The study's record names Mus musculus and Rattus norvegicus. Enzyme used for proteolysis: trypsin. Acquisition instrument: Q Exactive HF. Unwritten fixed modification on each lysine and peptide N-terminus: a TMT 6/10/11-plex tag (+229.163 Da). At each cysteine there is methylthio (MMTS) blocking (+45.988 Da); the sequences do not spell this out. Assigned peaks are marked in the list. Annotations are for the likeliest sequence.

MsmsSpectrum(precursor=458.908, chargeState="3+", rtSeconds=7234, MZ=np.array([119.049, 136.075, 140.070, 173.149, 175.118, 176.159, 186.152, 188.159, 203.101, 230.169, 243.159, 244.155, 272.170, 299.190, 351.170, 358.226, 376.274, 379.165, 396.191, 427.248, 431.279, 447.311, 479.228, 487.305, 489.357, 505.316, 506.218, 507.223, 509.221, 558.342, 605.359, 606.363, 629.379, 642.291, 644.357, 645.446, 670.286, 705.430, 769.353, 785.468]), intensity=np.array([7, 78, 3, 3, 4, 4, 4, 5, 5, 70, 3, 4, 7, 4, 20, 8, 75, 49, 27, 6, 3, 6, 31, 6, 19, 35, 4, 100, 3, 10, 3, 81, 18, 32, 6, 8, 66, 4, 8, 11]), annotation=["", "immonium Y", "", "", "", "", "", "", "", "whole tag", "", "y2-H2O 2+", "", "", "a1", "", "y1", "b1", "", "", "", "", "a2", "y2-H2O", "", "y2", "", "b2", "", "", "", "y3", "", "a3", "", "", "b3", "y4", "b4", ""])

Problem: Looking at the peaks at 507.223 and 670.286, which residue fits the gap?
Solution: The two peaks differ by 163.063; this matches tyrosine (Y), residue mass 163.063.

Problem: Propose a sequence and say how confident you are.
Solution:
1. CQYVTEK (near certain, 99%)

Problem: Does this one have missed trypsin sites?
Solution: No missed sites.